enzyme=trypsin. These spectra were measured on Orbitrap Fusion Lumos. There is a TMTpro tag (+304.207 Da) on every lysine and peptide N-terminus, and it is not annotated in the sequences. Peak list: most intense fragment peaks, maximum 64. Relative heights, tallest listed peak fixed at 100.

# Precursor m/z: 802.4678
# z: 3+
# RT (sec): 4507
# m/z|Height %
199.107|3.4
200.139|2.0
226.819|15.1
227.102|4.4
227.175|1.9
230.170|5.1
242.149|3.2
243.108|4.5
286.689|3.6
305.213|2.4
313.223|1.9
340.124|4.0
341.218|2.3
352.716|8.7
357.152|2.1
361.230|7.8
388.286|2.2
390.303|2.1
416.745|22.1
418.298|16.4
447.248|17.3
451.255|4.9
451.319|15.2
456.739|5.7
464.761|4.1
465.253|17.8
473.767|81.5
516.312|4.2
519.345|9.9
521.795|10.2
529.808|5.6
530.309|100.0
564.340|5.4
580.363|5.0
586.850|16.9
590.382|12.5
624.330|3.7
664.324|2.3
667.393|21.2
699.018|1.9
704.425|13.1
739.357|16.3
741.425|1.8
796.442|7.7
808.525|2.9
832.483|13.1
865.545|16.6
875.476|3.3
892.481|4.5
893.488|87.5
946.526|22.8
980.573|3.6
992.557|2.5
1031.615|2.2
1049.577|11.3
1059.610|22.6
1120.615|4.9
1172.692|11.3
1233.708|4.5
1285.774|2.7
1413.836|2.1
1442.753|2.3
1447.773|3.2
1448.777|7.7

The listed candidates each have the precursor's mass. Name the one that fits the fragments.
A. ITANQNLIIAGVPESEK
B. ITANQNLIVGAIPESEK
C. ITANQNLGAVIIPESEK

A - ITANQNLIIAGVPESEK. b and y ions that find a matching peak: 20 for A, 15 for B and 13 for C.

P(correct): 99%
Marked peaks:
  199.107 internal-PE-CO
  227.102 internal-PE
  227.175 internal-LI
  242.149 internal-IAG
  243.108 internal-NQ
  305.213 cleaved tag
  341.218 internal-NLI
  357.152 internal-NQN
  390.303 a1
  418.298 b1
  447.248 y5++
  451.319 y1
  519.345 b2
  580.363 y2
  590.382 b3
  667.393 y3
  704.425 b4
  796.442 y4
  832.483 b5
  875.476 y5-H2O
  893.488 y5
  946.526 b6
  992.557 y6
  1031.615 a7
  1049.577 y7
  1059.610 b7
  1120.615 y8
  1172.692 b8
  1233.708 y9
  1285.774 b9
  1413.836 b11